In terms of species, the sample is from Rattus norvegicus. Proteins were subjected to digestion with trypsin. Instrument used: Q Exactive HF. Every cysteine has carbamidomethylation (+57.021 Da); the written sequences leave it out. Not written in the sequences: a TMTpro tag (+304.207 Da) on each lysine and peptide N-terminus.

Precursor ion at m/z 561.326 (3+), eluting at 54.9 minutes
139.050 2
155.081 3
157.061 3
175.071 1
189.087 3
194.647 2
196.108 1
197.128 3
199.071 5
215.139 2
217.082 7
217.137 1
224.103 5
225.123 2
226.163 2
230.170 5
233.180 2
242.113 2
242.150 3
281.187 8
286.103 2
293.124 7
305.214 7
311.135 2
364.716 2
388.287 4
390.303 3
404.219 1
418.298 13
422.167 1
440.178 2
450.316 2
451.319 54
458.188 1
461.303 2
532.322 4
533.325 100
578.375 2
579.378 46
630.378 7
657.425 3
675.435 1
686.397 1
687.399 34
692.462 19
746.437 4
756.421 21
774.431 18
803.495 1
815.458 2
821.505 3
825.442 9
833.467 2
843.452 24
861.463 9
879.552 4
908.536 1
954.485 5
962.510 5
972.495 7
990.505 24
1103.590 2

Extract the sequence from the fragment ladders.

The precursor m/z of 561.326 at charge 3+ translates to a neutral mass of 1680.956 Da.

Start at 19.018 (water plus a proton) and follow the y series from the C-terminus:
y1 451.319: +432.301 = K(+304.21)
y2 579.378: +128.059 = Q
y3 692.462: +113.084 = L/I
y4 821.505: +129.043 = E
y5 908.536: +87.031 = S
From the final y ion to the whole peptide (MH+): 773.43 = residues not identified by this step

b series | from N-terminus | start H+ (1.007):
b1 418.298: +417.291 = L/I with the terminal +304.21
b2 533.325: +115.027 = D
b3 630.378: +97.053 = P
b4 687.399: +57.021 = G
b5 774.431: +87.032 = S
b6 861.463: +87.032 = S
b7 990.505: +129.042 = E
b8 1103.590: +113.085 = L/I
Spacing between the final b ion and MH+ minus water: 560.36 = a gap that could be K(+304.21) + Q

Sequence matched: LDPGSSELQK (theoretical mass 1680.954 Da). The steps do not tell L from I, so the letters chosen there are not shown by the ladders.

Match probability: 99%
Marked peaks: 451.319 -> y1, 226.163 -> y1 2+, 579.378 -> y2, 692.462 -> y3, 821.505 -> y4, 908.536 -> y5, 418.298 -> b1, 533.325 -> b2, 630.378 -> b3, 687.399 -> b4, 774.431 -> b5, 861.463 -> b6, 990.505 -> b7, 1103.590 -> b8, 675.435 -> y3-NH3, 803.495 -> y4-H2O, 756.421 -> b5-H2O, 843.452 -> b6-H2O, 972.495 -> b7-H2O, 390.303 -> a1, 746.437 -> a5, 833.467 -> a6, 962.510 -> a7, 155.081 -> internal-PG, 157.061 -> internal-SS-H2O, 175.071 -> internal-SS, 189.087 -> internal-SE-CO, 199.071 -> internal-SE-H2O, 217.082 -> internal-SE, 224.103 -> internal-PGS-H2O, 242.113 -> internal-PGS, 242.150 -> internal-LQ, 458.188 -> internal-PGSSE, 305.214 -> tag ion